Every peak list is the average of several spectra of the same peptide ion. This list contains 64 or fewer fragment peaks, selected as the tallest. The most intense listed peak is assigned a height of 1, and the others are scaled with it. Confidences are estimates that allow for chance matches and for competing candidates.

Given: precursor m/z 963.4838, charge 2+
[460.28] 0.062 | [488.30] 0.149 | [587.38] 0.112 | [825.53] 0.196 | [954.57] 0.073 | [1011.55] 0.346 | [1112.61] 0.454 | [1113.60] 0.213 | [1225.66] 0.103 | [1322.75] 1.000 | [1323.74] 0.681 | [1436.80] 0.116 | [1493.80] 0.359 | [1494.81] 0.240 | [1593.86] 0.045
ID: GYLVGNPITGESIDFTSR
Assignment confidence: high, 90%
Other contenders: nothing close
Modified residues: none
Formula: C85H132N22O29
Order not fixed by the main ion series: G1-V4, G10-E11, S12-R18
Fragment ions:
[460.28] 0.062 [?] | [488.30] 0.149 [?] | [587.38] 0.112 [b6-NH3+] | [825.53] 0.196 [y7+] | [954.57] 0.073 [?] | [1011.55] 0.346 [y9+] | [1112.61] 0.454 [y10+] | [1113.60] 0.213 [y10+ 13C] | [1225.66] 0.103 [y11+] | [1322.75] 1.000 [y12+] | [1323.74] 0.681 [y12+ 13C] | [1436.80] 0.116 [y13+] | [1493.80] 0.359 [y14+] | [1494.81] 0.240 [y14+ 13C] | [1593.86] 0.045 [?]

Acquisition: The sample was obtained from Zea mays. Fragmentation: HCD. Fragment tolerance: 0.5 m/z.